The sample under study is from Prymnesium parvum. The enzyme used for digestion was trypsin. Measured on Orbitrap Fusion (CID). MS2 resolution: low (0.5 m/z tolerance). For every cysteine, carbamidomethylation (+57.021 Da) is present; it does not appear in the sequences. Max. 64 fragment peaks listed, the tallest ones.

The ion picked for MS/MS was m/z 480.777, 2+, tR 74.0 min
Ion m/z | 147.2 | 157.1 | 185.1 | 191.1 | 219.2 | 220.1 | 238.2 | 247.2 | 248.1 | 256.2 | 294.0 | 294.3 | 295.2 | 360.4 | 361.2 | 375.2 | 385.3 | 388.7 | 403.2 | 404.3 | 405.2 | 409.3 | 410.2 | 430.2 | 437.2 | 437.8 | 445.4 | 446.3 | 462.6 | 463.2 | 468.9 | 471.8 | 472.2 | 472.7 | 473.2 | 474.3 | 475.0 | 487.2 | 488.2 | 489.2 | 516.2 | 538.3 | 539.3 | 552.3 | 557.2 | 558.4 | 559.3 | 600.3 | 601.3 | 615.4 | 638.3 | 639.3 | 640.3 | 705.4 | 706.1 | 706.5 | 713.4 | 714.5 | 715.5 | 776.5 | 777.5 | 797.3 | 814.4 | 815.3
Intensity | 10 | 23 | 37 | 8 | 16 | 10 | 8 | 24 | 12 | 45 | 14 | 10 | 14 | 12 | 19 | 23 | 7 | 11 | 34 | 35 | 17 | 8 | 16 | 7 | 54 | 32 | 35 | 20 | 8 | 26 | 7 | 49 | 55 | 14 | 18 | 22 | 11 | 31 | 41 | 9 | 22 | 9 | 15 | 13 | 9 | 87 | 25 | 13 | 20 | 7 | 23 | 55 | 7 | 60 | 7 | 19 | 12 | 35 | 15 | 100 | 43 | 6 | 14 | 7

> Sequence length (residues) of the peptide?
Residue count: 9.

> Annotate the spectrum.
y1 +K = 147.2, y4 +NAL = 445.4, y5 +I = 558.4, y6 +F = 705.4, y7 +A = 776.5, y8(2+) +P = 437.2, b2 +SP = 185.1, b3 +A = 256.2, b4 +F = 403.2, b5 +I = 516.2, b8 +NAL = 814.4, b3-H2O = 238.2, b4-H2O = 385.3, b8-NH3 = 797.3, a2 = 157.1, a4 = 375.2, prec-H2O(2+) = 471.8, y5 isotope = 559.3, y7 isotope = 777.5, b8 isotope = 815.3

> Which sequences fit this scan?
SPAFINALK, probability 99%

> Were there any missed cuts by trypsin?
Missed sites: 0.

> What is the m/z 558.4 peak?
The peak at m/z 558.4 comes from y5, that is, the last 5 residues (INALK), charge 1+.

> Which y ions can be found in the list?
y1, y4, y5, y6, y7 and y8.